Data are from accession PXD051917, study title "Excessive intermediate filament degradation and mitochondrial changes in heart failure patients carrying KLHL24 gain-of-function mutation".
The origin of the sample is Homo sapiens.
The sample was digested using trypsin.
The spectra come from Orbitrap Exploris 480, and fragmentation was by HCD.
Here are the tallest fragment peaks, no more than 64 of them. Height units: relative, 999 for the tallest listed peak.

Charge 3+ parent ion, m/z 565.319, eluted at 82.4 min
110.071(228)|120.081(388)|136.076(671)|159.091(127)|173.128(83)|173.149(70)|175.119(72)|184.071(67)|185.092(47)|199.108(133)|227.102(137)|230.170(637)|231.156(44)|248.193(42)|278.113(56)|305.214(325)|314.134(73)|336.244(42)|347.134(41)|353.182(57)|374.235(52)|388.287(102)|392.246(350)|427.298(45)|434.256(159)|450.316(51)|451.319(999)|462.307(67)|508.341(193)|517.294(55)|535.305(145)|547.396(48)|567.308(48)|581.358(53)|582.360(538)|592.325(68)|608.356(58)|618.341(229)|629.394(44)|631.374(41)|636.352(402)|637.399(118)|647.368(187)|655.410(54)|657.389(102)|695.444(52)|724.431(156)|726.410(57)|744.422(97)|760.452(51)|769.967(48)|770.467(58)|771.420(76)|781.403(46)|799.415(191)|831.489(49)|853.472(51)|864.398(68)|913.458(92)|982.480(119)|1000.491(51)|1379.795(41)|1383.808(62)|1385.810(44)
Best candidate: (tmtpro)-SPPASPESWK(tmtpro)
Est. probability: 0.99
Modifications: a TMTpro tag on the N-terminus and a TMTpro tag on K10; Elemental formula: C65[13C]14H122N14[15N]4O22; Calculated mass: 1692.9332 Da; Matched intensity: 29%; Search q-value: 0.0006; Source protein: Chromosome alignment-maintaining phosphoprotein 1 (CHAMP1, Q96JM3); Location: 382-391; Precursor neutral mass: 1692.935 Da; Order taken from the database: P2-A4
Annotation: imm(W) = 159.091 | intact tag = 305.214 | SPE internal = 314.134 | PPAS internal = 353.182 | b1 = 392.246 | y1 = 451.319 | a4 = 629.394 | y2 = 637.399 | b4 = 657.389 | y3 = 724.431 | b5-H2O = 726.410 | b5 = 744.422 | y4 = 853.472